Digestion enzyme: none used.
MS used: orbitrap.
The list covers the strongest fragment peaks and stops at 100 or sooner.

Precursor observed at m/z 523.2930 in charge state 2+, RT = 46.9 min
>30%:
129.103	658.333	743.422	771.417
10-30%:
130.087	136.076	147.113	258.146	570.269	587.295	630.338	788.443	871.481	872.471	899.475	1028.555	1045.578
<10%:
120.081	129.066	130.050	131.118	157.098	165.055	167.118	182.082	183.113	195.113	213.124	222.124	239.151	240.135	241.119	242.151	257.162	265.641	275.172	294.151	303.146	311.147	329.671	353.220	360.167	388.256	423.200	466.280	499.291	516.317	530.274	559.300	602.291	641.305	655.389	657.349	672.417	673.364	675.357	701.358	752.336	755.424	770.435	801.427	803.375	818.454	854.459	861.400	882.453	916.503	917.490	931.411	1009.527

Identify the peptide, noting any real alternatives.
  [-17.0265]-QVYRGALQK (99%)

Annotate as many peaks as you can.
743.422: a7
771.417: b7
658.333: b6
129.103: y1-18
630.338: a6
587.295: b5
899.475: b8
871.481: a8
136.076: Imm-Y
258.146: y2-17
1045.578: precursor
130.087: y1-17
147.113: y1
570.269: b5-17
530.274: b4
257.162: y2-18
641.305: b6-17
265.641: b4^2
183.113: a2
655.389: y6-17
275.172: y2
818.454: y7-17
516.317: y5
294.151: b5^2
242.151: LQ internal
129.066: GA internal
499.291: y5-17
559.300: a5
882.453: b8-17
388.256: y3
329.671: b6^2
672.417: y6

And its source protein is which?
Interferon-induced GTP-binding protein Mx1 (MX1, P20591), residues 536 to 544.

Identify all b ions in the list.
b4, b5, b6, b7 and b8.

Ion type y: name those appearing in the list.
y1, y2, y3, y5 and y6.

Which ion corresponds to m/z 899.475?
That peak, m/z 899.475, is b8: the first 8 residues (QVYRGALQ), charge 1+.